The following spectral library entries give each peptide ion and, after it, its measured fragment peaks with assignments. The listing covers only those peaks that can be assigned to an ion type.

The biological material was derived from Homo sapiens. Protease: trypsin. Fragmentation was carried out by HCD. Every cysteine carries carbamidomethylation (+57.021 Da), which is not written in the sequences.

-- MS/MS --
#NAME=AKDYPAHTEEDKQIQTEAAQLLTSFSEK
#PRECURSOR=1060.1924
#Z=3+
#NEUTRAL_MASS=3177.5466
110.072 / 6 Imm-H
129.103 / 79 y1-H2O
130.087 / 8 y1-NH3
147.113 / 18 y1
200.140 / 39 b2
242.151 / 10 internal-QI
258.146 / 12 y2-H2O
276.157 / 15 y2
297.156 / 8 b3-H2O
315.167 / 62 b3
363.189 / 75 y3
407.197 / 11 internal-KDY
478.234 / 69 b4
510.258 / 41 y4
597.292 / 71 y5
698.337 / 100 y6
748.845 / 41 b13-NH3²⁺
757.357 / 45 b13²⁺
783.378 / 36 b7
811.425 / 51 y7
813.890 / 43 b14²⁺
877.923 / 19 b15²⁺
924.506 / 45 y8
928.455 / 12 b16²⁺
992.962 / 14 b17²⁺
1028.498 / 18 b18²⁺
1052.563 / 35 y9
1054.196 / 19 prec-H2O³⁺
1054.518 / 68 prec-NH3³⁺
1064.005 / 12 b19²⁺
1064.504 / 18 b19²⁺ isotope
1123.604 / 62 y10
1128.051 / 11 b20²⁺
1184.593 / 11 b21²⁺
1194.638 / 64 y11
1257.532 / 17 b11
1323.686 / 51 y12
1351.172 / 19 y24²⁺
1424.727 / 51 y13
1552.792 / 16 y14
1553.791 / 19 y14 isotope
Estimated probability: 0.99